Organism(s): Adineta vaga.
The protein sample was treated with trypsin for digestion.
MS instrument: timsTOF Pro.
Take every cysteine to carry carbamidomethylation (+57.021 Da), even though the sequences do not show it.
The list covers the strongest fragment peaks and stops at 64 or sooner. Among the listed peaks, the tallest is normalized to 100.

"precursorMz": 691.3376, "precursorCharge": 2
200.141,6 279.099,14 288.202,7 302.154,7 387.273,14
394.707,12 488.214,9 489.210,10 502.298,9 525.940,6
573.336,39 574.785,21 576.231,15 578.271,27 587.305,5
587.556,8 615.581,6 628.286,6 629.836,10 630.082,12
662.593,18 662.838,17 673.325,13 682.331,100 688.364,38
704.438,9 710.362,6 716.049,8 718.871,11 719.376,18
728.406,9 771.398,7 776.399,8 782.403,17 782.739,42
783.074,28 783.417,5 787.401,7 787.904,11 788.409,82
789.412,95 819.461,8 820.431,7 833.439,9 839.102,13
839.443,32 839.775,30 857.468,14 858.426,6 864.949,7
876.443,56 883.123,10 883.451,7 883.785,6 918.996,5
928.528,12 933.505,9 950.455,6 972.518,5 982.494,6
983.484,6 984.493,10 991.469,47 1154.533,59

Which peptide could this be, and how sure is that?
* QVYDSTDADVLR: very strong

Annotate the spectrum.
200.141,a2
279.099,internal-YD
288.202,y2
387.273,y3
488.214,b4-H2O
502.298,y4
573.336,y5
576.231,b5-NH3
682.331,parent-H2O++
688.364,y6
771.398,y7-H2O
789.412,y7
858.426,y8-H2O
876.443,y8
991.469,y9
1154.533,y10

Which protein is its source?
ATP synthase subunit gamma, mitochondrial (EDS130_LOCUS44358, A0A815VB09, Adineta ricciae), residues 220 to 231; number of other genes with the same peptide: 2.

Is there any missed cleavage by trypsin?
Missed cleavages: none.

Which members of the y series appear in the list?
y2, y3, y4, y5, y6, y7, y8, y9 and y10.

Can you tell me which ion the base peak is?
Assignment for m/z 682.331: parent-H2O++, i.e. the whole peptide after loss of water.